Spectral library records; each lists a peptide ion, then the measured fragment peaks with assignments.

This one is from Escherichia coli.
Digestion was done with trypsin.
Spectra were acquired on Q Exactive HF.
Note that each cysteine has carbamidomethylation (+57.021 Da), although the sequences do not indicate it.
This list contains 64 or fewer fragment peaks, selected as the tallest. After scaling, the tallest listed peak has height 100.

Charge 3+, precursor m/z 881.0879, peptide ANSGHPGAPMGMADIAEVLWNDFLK
822.413 100 y6
935.497 77 y7
1234.646 54 y10
1294.529 48 b14
636.335 48 y5
648.268 41 b14++ isotope
1132.635 41
647.766 39 b14++
1164.608 38 y9 isotope
1163.609 37 y9
1034.564 36 y8
692.312 35 b8
201.103 34
603.223 25 internal PMGMAD
704.312 25 b15++
977.414 23 b11
1088.508 23
185.133 21
1012.621 20
804.850 20
183.142 18
566.820 17
300.153 17 internal ADI
785.475 16
639.265 16 b14-NH3++
1198.685 16
407.267 16 y3
1175.557 15
1109.471 15 b22-NH3++
229.118 15 internal DI
467.203 15 b5
686.358 15
1342.763 15
920.405 14 b10
739.833 14 b16++
260.197 13 y2
804.362 13 b17++
899.521 13
1090.571 13
854.393 13
244.139 13
1296.521 13
522.294 13 y4
978.437 12
1290.653 12
330.182 12
774.477 11
1176.542 11 y22-NH3++
261.158 11 internal FL
1145.581 11 y9-H2O
571.319 11
853.882 11 b18++
696.308 11
242.150 11
554.740 10 b12++
429.252 10
971.581 10
377.143 10 internal NDF
1299.767 10
690.317 10
516.738 10
795.840 10 b17-NH3++
1108.452 9 b12
211.144 9
Conf.: 99%